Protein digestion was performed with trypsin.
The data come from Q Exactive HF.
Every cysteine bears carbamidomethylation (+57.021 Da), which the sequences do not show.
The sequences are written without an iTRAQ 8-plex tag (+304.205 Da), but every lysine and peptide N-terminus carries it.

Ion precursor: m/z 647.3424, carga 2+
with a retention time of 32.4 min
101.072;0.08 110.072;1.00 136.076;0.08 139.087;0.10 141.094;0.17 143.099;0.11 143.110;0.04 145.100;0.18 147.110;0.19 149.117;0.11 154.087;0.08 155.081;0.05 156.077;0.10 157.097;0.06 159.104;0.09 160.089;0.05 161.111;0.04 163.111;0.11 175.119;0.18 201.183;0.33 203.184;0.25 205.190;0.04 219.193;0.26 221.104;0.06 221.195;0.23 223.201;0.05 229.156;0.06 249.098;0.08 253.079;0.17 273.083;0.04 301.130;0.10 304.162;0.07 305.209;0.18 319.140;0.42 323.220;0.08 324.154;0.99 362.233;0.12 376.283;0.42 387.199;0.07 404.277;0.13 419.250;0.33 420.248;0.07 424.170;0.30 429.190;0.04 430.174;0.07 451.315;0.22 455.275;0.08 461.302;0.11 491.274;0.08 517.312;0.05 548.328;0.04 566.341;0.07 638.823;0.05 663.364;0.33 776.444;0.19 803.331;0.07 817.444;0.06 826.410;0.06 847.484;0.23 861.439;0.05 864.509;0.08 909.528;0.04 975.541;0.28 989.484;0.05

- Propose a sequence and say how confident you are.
  GVSDLAQHY - 99%

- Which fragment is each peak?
  319.140,y2
362.233,b1
461.302,b2
548.328,b3
663.364,b4
776.444,b5
847.484,b6
975.541,b7
301.130,y2-H2O
429.190,y3-H2O
430.174,y3-NH3
638.823,parent-NH3²⁺
101.072,Imm-Q
110.072,Imm-H
136.076,Imm-Y